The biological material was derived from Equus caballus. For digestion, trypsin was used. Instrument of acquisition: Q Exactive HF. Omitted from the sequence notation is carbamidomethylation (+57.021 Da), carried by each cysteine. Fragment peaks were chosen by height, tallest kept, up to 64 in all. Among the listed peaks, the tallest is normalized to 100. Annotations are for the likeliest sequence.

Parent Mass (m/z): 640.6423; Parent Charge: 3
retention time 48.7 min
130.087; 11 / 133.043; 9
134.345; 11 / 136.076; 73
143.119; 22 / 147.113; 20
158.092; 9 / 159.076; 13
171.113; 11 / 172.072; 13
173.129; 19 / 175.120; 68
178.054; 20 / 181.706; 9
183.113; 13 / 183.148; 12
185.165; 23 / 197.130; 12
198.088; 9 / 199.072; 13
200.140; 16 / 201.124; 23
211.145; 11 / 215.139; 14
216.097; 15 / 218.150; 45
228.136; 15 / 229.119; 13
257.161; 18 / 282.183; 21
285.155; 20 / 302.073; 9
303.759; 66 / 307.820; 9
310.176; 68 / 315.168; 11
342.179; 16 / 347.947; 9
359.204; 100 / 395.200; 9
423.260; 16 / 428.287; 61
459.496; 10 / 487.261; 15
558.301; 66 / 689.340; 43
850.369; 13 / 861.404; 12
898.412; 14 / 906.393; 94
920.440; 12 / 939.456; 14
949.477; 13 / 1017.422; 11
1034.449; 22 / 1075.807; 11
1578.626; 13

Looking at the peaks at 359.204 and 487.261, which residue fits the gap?
The spacing of 128.057 matches glutamine (Q), whose residue mass is 128.059.

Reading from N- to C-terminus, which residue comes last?
Arginine [R].

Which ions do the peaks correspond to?
175.120  y1 +R
359.204  y3 +PS
487.261  y4 +Q
558.301  y5 +A
689.340  y6 +M
906.393  y8 +GC
1034.449  y9 +Q
172.072  b3 +GGG
285.155  b4 +L
158.092  y1-NH3
342.179  y3-NH3
1017.422  y9-NH3
257.161  a4
228.136  GGL internal
315.168  SLN internal
133.043  immonium C(cam)

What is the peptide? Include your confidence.
GGGLSSSLNLQGCMAQPSR
Reliability: 99%

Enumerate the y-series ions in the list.
y1, y3, y4, y5, y6, y8 and y9.

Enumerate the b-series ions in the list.
b3 and b4.

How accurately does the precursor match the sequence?
The calculated m/z is 640.6403, so the error is +3.2 ppm.